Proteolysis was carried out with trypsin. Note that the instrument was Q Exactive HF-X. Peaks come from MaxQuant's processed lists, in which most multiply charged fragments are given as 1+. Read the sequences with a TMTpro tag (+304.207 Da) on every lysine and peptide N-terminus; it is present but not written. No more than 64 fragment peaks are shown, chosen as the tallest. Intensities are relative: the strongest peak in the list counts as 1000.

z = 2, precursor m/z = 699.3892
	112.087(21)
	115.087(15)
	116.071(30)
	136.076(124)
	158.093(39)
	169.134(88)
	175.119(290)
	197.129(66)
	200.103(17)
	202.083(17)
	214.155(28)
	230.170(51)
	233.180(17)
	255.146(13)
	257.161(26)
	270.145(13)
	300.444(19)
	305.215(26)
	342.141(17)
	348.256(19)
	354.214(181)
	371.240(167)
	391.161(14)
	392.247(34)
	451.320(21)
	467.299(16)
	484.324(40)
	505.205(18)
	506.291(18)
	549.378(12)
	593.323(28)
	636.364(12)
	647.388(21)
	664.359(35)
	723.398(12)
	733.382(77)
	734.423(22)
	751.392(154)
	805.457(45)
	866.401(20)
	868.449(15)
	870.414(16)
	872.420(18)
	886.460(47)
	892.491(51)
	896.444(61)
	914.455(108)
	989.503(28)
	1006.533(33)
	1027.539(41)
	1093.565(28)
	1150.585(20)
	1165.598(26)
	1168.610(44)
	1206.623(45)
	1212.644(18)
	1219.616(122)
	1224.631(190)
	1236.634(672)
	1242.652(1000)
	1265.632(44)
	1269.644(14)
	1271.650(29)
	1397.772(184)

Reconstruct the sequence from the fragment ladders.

With m/z 699.3892 and charge 2+, the precursor has a neutral mass of 1396.764 Da.

y series, read from the C-terminus, beginning at water plus a proton (19.018):
y1 175.119: +156.101 = R
y3 371.240: +196.121 = a gap that fits P + V (order open)
y4 484.324: +113.084 = L/I
y5 647.388: +163.064 = Y
y6 734.423: +87.035 = S
y7 805.457: +71.034 = A
y8 892.491: +87.034 = S
y9 1006.533: +114.042 = N
MH+ minus the last y ion: 391.24 = S with the terminal +304.21

b ions read from the N-terminal end; the starting point is a proton (1.007):
b1 392.247: +391.240 = S with the terminal +304.21
b2 506.291: +114.044 = N
b3 593.323: +87.032 = S
b4 664.359: +71.036 = A
b5 751.392: +87.033 = S
b6 914.455: +163.063 = Y
b7 1027.539: +113.084 = L/I
From: last b ion; to: whole peptide (MH+ - H2O); difference: 352.22 = a gap (residues unknown)

Partial sequence: SNSASYL(196.121 Da)R. L is written for L/I.

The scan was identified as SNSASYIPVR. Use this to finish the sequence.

196.121 = PV (calculated 196.121)
Peptide mass: 1396.764 Da (calculated).

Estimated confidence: 0.99
Explained peaks: {"y1": 175.119, "y3": 371.240, "y4": 484.324, "y5": 647.388, "y6": 734.423, "y7": 805.457, "y8": 892.491, "y9": 1006.533, "b1": 392.247, "b2": 506.291, "b3": 593.323, "b4": 664.359, "b5": 751.392, "b6": 914.455, "b7": 1027.539, "y1-NH3": 158.093, "y2-NH3": 257.161, "y3-NH3": 354.214, "y4-NH3": 467.299, "y9-NH3": 989.503, "b5-H2O": 733.382, "b6-H2O": 896.444, "a4": 636.364, "a5": 723.398, "a6": 886.460, "prec": 1397.772, "imm(R-NH3)": 112.087, "imm(Y)": 136.076, "tag ion": 305.215}